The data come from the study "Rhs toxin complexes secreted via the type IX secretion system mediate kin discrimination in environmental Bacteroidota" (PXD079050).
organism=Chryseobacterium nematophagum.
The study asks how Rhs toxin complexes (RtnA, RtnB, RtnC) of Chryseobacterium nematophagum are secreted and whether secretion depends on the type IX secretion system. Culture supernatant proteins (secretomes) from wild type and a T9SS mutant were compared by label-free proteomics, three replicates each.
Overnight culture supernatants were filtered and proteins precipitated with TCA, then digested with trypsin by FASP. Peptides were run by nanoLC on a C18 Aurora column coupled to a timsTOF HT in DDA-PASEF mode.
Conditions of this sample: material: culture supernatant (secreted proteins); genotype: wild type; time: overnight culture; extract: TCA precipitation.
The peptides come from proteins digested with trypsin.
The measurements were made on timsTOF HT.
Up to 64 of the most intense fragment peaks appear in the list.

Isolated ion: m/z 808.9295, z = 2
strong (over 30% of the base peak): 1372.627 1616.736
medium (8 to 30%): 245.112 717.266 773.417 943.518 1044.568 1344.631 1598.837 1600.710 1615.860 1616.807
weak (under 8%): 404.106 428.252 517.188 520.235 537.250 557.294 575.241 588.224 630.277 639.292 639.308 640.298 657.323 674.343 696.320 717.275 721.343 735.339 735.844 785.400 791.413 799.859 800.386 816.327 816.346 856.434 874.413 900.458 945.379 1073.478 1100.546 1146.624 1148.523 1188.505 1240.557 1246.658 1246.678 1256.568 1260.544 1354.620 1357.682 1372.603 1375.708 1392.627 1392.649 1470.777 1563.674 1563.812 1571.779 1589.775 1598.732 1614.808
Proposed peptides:
  QLETTTGLVNQEGVK (90%)
Mods: none | Molecular formula: C68H117N19O26 | Monoisotopic mass: 1615.8417 Da | Matched intensity: 11% | Bonds covered: 6 of 14 | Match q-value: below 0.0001
Annotated peaks:
m/z 657.323: y6-NH3
m/z 674.343: b6
m/z 773.417: y7
m/z 943.518: b9
m/z 1044.568: y10
m/z 1246.658: y12
m/z 1357.682: y13-H2O
m/z 1375.708: y13
m/z 1470.777: y14-H2O